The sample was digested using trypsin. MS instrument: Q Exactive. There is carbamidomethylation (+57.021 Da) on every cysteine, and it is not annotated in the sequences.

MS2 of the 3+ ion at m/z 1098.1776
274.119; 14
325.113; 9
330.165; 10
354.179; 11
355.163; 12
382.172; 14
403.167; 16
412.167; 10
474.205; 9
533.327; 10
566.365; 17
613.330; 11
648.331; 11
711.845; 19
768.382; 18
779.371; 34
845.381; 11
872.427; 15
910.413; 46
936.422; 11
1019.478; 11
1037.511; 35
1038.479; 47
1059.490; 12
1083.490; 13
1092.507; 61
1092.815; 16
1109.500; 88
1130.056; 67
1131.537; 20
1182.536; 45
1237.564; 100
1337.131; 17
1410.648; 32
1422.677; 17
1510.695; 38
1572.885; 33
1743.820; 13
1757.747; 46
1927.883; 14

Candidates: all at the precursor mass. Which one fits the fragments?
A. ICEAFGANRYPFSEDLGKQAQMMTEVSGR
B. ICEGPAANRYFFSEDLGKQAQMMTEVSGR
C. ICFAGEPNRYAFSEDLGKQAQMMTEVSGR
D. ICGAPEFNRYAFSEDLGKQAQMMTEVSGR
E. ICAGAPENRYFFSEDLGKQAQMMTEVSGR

A, peptide ICEAFGANRYPFSEDLGKQAQMMTEVSGR. Compare the matched b and y ions: 17 for A, 14 for B, 13 for C, 13 for D and 14 for E.

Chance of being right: 99%
Labelled peaks:
648.331  y(6)
779.371  y(7)
910.413  y(8)
1038.479  y(9)
1109.500  y(10)
1237.564  y(11)
1422.677  y(13)
711.845  y(13)²⁺
768.382  y(14)²⁺
274.119  b(2)
403.167  b(3)
474.205  b(4)
1019.478  b(9)
1182.536  b(10)
1757.747  b(15)
1927.883  b(17)
1092.507  b(19)²⁺
1083.490  b(19)-H2O²⁺
330.165  int TEV